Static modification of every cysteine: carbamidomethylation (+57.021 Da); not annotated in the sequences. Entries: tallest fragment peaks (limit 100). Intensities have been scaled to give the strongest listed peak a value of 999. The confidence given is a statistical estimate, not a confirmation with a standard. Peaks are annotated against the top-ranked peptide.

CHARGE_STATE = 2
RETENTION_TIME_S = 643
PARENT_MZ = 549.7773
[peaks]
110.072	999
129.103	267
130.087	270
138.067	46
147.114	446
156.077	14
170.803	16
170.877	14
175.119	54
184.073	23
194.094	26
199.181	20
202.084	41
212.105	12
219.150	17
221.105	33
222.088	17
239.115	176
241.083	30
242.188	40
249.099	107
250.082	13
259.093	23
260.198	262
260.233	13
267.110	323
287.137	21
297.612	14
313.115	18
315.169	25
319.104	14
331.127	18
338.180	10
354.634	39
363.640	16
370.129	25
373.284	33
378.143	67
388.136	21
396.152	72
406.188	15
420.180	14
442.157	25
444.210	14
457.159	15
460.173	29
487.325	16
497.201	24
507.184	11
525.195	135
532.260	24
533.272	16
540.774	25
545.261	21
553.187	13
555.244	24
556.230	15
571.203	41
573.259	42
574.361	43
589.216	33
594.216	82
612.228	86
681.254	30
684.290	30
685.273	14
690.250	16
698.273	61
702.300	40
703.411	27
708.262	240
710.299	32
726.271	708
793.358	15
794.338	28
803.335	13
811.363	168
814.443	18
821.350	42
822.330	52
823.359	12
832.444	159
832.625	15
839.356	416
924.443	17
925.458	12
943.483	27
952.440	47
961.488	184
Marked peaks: 110.072 -> imm(H) | 726.271 -> b6 | 147.114 -> y1 | 839.356 -> b7 | 267.110 -> b2 | 130.087 -> y1-NH3 | 129.103 -> y1-H2O | 260.198 -> y2 | 708.262 -> b6-H2O | 961.488 -> y8 | 239.115 -> a2 | 811.363 -> a7 | 832.444 -> y7 | 525.195 -> b4 | 249.099 -> b2-H2O | 612.228 -> b5 | 594.216 -> b5-H2O | 396.152 -> b3 | 378.143 -> b3-H2O | 698.273 -> a6 | 822.330 -> b7-NH3 | 952.440 -> b8 | 574.361 -> y5 | 821.350 -> b7-H2O | 202.084 -> int SN | 242.188 -> y2-H2O | 354.634 -> b6-H2O 2+ | 373.284 -> y3 | 241.083 -> int EE-H2O | 943.483 -> y8-H2O | 540.774 -> parent-H2O 2+ | 315.169 -> int SNI | 497.201 -> a4 | 259.093 -> int EE | 184.073 -> int SN-H2O | 388.136 -> int EEE | 331.127 -> int ESN | 313.115 -> int ESN-H2O | 924.443 -> a8 | 487.325 -> y4 | 363.640 -> b6 2+ | 297.612 -> b5-H2O 2+ | 420.180 -> b7 2+ | 444.210 -> int ESNI | 507.184 -> b4-H2O
Call: HEEESNILK
ID confidence: near certain
Alternative assignments: nothing close
PTMs: none; Theoretical neutral mass: 1097.5353 Da; Share of listed intensity explained: 86%; Protein match: RB1-inducible coiled-coil protein 1 (RB1CC1, Q8TDY2); Residues the ladder does not order: none

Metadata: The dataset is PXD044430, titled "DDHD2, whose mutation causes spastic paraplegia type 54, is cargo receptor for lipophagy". Sample from Homo sapiens. 293T cells transfected with FLAG-DDHD2, treated 24 h with oleic acid, lysed in NP-40; anti-FLAG immunoprecipitation, FLAG peptide elution; LC-MS/MS on Orbitrap Fusion Lumos. Recorded for this sample: strain: 293T; material: cell lysate; genotype: FLAG-DDHD2 overexpression; treatment: oleic acid; extract: anti-FLAG immunoprecipitation. The digesting enzyme was trypsin. The mass spectrometer used was Orbitrap Fusion Lumos, with HCD as the fragmentation method.